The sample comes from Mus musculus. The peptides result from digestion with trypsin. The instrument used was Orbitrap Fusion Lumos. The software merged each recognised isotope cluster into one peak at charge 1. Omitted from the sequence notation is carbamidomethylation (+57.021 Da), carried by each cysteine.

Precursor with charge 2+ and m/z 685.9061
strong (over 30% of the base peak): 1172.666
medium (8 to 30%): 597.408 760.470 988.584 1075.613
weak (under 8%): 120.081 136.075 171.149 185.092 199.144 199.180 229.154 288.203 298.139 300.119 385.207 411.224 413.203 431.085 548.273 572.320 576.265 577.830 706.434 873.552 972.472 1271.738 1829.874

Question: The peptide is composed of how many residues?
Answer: Its length is 12 residues.

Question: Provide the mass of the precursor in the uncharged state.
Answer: M = (m/z − 1.00728) × 2 = 1369.798 Da.

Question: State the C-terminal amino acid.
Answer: Arginine, R.

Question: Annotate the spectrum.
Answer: 1172.67 y10; 597.41 y5; 760.47 y6; 1075.61 y9; 988.58 y8; 300.12 int PSD; 576.27 int PSDLY; 171.15 a2; 413.20 int PSDL; 873.55 y7; 199.14 b2; 185.09 int PS; 136.08 imm Y; 288.20 y2; 577.83 y10-H2O^2+; 1271.74 y11

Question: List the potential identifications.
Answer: VVPSDLYPLVLR, 0.99

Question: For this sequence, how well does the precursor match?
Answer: Taking 685.9057 as the calculated m/z, the error equals +0.5 ppm.

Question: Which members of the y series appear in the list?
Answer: y2, y5, y6, y7, y8, y9, y10 and y11.

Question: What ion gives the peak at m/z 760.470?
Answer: It is y6 at m/z 760.470: the last 6 residues (YPLVLR), charge 1+.